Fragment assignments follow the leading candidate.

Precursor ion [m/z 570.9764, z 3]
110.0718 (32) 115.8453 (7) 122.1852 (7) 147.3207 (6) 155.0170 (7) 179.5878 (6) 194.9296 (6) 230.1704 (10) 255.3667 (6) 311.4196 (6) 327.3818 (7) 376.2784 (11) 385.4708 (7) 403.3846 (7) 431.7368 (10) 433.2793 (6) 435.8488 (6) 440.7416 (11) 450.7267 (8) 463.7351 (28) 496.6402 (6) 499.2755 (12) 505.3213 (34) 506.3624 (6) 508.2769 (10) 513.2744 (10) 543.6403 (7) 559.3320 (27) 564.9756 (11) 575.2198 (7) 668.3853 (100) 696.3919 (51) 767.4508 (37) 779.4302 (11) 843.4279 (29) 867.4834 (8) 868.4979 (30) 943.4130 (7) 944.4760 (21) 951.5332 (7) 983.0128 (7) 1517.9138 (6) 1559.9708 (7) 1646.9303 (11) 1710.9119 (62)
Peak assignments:
- y_1, 376.2784
- y_2, 505.3213
- y_3, 668.3853
- y_4, 767.4508
- y_5, 868.4979
- y_6++, 508.2769
- b_3, 559.3320
- b_4, 696.3919
- b_5, 843.4279
- b_6, 944.4760
- b_5-CH4SO, 779.4302
- b_6-H2O++, 463.7351
- b_7-H2O++, 513.2744
- parent-H2O+++, 564.9756
- imm H, 110.0718
- cleaved tag, 230.1704
Best match: (tmt)-TVEHM(ox)TVYEK(tmt) 99%
PTMs: a TMT 6/10/11-plex tag on the N-terminus, oxidation on M5 and a TMT 6/10/11-plex tag on K10 | Elemental formula: C70[13C]8H125N15[15N]2O23S | Cleavages seen: 7 of 9 | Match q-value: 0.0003 | Protein match: Glycerophosphocholine cholinephosphodiesterase ENPP6 (Enpp6, Q8BGN3) | Taxon: Mus musculus | Order taken from the database: T1-E3

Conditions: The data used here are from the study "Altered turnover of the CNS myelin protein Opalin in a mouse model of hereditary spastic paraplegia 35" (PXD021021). The origin of the sample is Mus musculus. The sample: material: brain myelin; mixed conditions: wild type and FA2H knockout at 6, 13 and 17 months. The peptides come from proteins digested with trypsin. Analysis was carried out on LTQ Orbitrap Velos. Peaks come from MaxQuant's processed lists, in which most multiply charged fragments are given as 1+.